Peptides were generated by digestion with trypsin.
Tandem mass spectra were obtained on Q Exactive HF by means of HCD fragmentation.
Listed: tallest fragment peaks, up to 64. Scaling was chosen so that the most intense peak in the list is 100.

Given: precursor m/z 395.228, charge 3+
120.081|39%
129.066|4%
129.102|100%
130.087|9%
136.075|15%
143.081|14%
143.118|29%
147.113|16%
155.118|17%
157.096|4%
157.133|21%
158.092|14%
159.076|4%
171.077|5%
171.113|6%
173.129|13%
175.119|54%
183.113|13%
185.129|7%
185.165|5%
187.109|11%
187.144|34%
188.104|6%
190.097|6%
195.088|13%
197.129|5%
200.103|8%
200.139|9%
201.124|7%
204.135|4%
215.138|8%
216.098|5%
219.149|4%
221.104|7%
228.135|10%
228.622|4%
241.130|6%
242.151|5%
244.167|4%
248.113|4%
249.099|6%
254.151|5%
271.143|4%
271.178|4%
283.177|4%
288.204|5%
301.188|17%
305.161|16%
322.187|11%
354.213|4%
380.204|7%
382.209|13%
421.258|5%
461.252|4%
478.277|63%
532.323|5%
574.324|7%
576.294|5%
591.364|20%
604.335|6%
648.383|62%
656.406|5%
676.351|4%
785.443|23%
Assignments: 120.08 F immonium, 129.10 int. GV-CO, 143.08 int. AA, 143.12 int. GI-CO, 157.10 int. GV, 158.09 y(1)-NH3, 171.11 int. GI, 175.12 y(1), 183.11 b(2)-NH3, 195.09 int. HG, 200.10 int. AQ, 200.14 b(2), 228.14 int. GIG, 254.15 b(3)-NH3, 271.18 b(3), 305.16 y(2)-NH3, 322.19 y(2), 382.21 b(8)^2+, 421.26 y(3), 461.25 y(4)-NH3, 478.28 y(4), 574.32 y(5)-NH3, 576.29 b(6)-NH3, 591.36 y(5), 648.38 y(6), 785.44 y(7)
Sequence: KAAQHGIGVFR
Reliability: 99%
Modified residues: none
Formula: C53H86N18O13
Calculated mass: 1182.6622 Da
Bonds covered: 9 of 10
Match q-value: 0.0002
Order not shown by the fragments: K1-A2